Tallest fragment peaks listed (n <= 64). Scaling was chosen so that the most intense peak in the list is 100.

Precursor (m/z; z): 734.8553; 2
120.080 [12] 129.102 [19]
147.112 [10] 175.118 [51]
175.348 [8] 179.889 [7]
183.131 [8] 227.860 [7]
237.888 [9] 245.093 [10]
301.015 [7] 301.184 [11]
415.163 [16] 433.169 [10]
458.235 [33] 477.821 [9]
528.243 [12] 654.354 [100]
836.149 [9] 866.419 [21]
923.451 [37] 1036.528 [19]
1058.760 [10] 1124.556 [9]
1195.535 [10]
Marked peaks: 175.118 [y1], 245.093 [int. PM(+15.99)], 415.163 [b4-H2O], 433.169 [b4], 458.235 [y4], 528.243 [b5-H2O], 654.354 [y6], 866.419 [y8], 923.451 [y9], 1036.528 [y10]
Possible identities:
* TPM(+15.99)SLGPDPVPADR [probable, 90%]
Mods: oxidation on M3 | Explained intensity: 68% | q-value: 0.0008 | Source protein: Cyclophilin TM1367-like domain-containing protein (NITMOv2_1453, A0A0K2GAA9) | Protein positions: 91-104 | Precursor neutral mass: 1467.696 Da | Stretches of unproven order: T1-S4, P7-D8, P9-V10, P11-D13

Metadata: This sample is of Nitrospira moscoviensis origin. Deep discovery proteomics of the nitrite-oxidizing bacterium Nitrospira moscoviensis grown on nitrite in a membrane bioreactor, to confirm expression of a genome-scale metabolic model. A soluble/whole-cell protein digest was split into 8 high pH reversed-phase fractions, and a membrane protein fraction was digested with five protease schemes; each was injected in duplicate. Sample conditions: run type: fraction series; strain: M-1; genome: NZ_CP011801.1; material: cells; medium: NOB mineral salts medium with nitrite; setting: membrane bioreactor, steady state; extract: soluble protein fraction, high pH reversed-phase fractionated; fraction: high pH fraction 3. Proteins were digested with trypsin. The mass spectrometer used for acquisition was Q Exactive.